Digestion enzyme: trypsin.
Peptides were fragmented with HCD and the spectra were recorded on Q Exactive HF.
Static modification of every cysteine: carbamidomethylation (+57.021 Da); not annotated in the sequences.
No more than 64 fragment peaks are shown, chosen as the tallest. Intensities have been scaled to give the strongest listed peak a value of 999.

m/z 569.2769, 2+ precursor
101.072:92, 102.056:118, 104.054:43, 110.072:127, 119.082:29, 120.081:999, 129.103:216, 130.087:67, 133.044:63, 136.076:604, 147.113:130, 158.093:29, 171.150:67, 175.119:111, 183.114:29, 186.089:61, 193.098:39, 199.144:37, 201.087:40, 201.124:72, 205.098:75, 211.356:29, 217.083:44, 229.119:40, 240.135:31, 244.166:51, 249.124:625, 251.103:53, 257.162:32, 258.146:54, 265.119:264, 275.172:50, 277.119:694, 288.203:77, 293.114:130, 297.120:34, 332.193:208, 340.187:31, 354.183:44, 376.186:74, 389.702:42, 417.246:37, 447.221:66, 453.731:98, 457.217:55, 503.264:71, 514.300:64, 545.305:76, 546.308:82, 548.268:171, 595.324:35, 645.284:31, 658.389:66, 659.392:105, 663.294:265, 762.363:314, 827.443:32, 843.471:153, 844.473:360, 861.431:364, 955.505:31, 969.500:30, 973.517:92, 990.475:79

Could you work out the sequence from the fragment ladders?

With a charge of 2+, the precursor at m/z 569.2769 amounts to 1136.539 Da as a neutral molecule.

y ions in order from the C-terminus, measured from water plus a proton (19.018):
y1 147.113: +128.095 = K
y2 275.172: +128.059 = Q
y3 332.193: +57.021 = G
y4 447.221: +115.028 = D
y5 548.268: +101.047 = T
y6 663.294: +115.026 = D
y7 762.363: +99.069 = V
y8 861.431: +99.068 = V
y9 990.475: +129.044 = E
Last y -> MH+ (whole peptide): 147.07 = F

Series: b; read from: N-terminus; start: a proton (1.007):
b2 277.119: +276.112 = a mass that would fit E + F
b3 376.186: +99.067 = V

The spectrum matches FEVVDTDGQK, whose calculated mass is 1136.535 Da.

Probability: 0.99
Peaks accounted for: 101.072 [immonium Q], 102.056 [immonium E], 120.081 [immonium F], 129.103 [y1-H2O], 130.087 [y1-NH3], 147.113 [y1], 158.093 [internal GQ-CO], 171.150 [internal VV-CO], 186.089 [internal GQ], 199.144 [internal VV], 201.124 [internal EV-CO], 217.083 [internal DT], 229.119 [internal EV], 249.124 [a2], 257.162 [y2-H2O], 258.146 [y2-NH3], 275.172 [y2], 277.119 [b2], 332.193 [y3], 376.186 [b3], 447.221 [y4], 548.268 [y5], 645.284 [y6-H2O], 663.294 [y6], 762.363 [y7], 861.431 [y8], 990.475 [y9]